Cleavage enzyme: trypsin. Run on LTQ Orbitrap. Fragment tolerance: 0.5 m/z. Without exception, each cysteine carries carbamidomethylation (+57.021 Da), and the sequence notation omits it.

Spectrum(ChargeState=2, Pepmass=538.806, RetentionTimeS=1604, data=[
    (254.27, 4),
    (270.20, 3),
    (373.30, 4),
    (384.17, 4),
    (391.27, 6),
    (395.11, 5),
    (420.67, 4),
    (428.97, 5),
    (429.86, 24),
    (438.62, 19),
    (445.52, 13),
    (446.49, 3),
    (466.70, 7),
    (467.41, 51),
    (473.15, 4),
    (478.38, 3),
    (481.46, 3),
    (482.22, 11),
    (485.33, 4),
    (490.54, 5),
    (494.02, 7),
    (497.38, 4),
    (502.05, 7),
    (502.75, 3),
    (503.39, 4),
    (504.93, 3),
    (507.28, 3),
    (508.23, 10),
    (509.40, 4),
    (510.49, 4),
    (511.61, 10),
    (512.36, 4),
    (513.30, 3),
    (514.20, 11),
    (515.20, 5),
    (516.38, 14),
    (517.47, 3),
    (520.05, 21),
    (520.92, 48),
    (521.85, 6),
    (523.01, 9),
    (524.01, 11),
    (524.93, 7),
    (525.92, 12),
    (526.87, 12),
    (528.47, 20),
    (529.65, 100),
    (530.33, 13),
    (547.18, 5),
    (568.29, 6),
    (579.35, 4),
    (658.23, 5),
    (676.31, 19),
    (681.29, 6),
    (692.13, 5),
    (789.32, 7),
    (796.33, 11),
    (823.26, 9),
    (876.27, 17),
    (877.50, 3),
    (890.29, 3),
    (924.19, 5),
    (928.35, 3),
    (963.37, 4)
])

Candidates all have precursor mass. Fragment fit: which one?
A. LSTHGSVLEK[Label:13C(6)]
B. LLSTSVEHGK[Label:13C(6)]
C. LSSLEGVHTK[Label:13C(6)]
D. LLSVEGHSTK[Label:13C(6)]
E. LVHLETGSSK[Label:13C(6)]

C (LSSLEGVHTK[Label:13C(6)]).

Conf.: 0.99
Annotated peaks: prec-H2O++ at 529.65, y8-H2O++ at 429.86, y6 at 676.31, y8++ at 438.62, y8 at 876.27, y9++ at 482.22, b8 at 823.26, y7 at 789.32, y3 at 391.27, y5 at 547.18, y9 at 963.37